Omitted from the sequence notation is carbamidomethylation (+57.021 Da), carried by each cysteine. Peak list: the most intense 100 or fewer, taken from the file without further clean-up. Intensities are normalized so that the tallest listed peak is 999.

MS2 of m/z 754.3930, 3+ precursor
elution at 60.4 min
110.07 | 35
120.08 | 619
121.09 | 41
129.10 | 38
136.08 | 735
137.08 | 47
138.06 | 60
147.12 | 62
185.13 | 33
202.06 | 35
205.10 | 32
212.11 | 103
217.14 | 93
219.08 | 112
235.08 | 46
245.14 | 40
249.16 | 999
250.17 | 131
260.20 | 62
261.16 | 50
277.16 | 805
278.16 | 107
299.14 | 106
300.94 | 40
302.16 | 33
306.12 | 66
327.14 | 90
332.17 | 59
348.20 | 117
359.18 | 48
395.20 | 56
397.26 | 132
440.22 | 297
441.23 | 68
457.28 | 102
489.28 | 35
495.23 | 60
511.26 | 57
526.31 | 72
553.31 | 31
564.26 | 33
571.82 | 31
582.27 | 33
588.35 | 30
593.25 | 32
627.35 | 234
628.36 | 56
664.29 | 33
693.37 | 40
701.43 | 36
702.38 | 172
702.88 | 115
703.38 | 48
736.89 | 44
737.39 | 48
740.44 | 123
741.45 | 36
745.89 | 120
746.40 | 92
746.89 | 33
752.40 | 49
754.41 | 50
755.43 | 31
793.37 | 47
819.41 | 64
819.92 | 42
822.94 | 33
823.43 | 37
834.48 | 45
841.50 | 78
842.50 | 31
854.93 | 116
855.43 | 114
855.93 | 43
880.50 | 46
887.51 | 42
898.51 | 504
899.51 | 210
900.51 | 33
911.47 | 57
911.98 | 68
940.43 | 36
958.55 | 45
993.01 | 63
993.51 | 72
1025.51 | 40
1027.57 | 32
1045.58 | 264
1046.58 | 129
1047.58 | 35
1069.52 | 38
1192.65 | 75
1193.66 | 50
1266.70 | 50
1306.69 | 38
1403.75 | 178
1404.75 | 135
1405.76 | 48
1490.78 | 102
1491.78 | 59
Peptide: IYYLAM[Oxidation]SPNFFGTITEHLK, secure
Theoretical neutral mass: 2260.1238 Da | Error: +14.7 ppm | Intensity explained: 87% | From protein: Glucose-6-phosphate 1-dehydrogenase (zwf, A0AAW8R9P3) | Residues: 114-132 | Organism: Carnobacterium divergens | Measured neutral mass: 2260.157 Da
Explained peaks:
* 110.07 = imm H
* 120.08 = imm F
* 121.09 = imm F iso1
* 129.10 = y1-H2O
* 136.08 = imm Y
* 137.08 = imm Y iso1
* 147.12 = y1
* 185.13 = internal-LA
* 205.10 = internal-FG
* 212.11 = internal-PN
* 219.08 = internal-AM[Oxidation]
* 235.08 = internal-M[Oxidation]S
* 249.16 = a2
* 250.17 = a2 iso1
* 260.20 = y2
* 277.16 = b2
* 278.16 = b2 iso1
* 299.14 = internal-SPN
* 306.12 = internal-AM[Oxidation]S
* 327.14 = internal-YY
* 332.17 = internal-LAM[Oxidation]
* 348.20 = internal-YLA
* 359.18 = internal-PNF
* 397.26 = y3
* 440.22 = b3
* 441.23 = b3 iso1
* 495.23 = internal-YLAM[Oxidation]
* 511.26 = internal-YYLA
* 526.31 = y4
* 553.31 = b4
* 627.35 = y5
* 628.36 = y5 iso1
* 693.37 = y12-H2O 2+
* 702.38 = y12 2+
* 702.88 = y12 2+ iso1
* 703.38 = y12 2+ iso2
* 736.89 = y13-H2O 2+
* 737.39 = y13-NH3 2+
* 740.44 = y6
* 741.45 = y6 iso1
* 745.89 = y13 2+
* 746.40 = y13 2+ iso1
* 746.89 = y13 2+ iso2
* 819.41 = y14 2+
* 841.50 = y7
* 842.50 = y7 iso1
* 854.93 = y15 2+
* 855.43 = y15 2+ iso1
* 855.93 = y15 2+ iso2
* 880.50 = y8-H2O
* 898.51 = y8
* 899.51 = y8 iso1
* 900.51 = y8 iso2
* 911.47 = y16 2+
* 911.98 = y16 2+ iso1
* 993.01 = y17 2+
* 993.51 = y17 2+ iso1
* 1027.57 = y9-H2O
* 1045.58 = y9
* 1046.58 = y9 iso1
* 1047.58 = y9 iso2
* 1069.52 = b9
* 1192.65 = y10
* 1193.66 = y10 iso1
* 1306.69 = y11
* 1403.75 = y12
* 1404.75 = y12 iso1
* 1405.76 = y12 iso2
* 1490.78 = y13
* 1491.78 = y13 iso1

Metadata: Conditions of this sample: material: bacterial cells; medium: meat simulation medium; time: exponential growth phase. Digestion was done with trypsin. The spectra come from Q Exactive HF-X, and fragmentation was by HCD.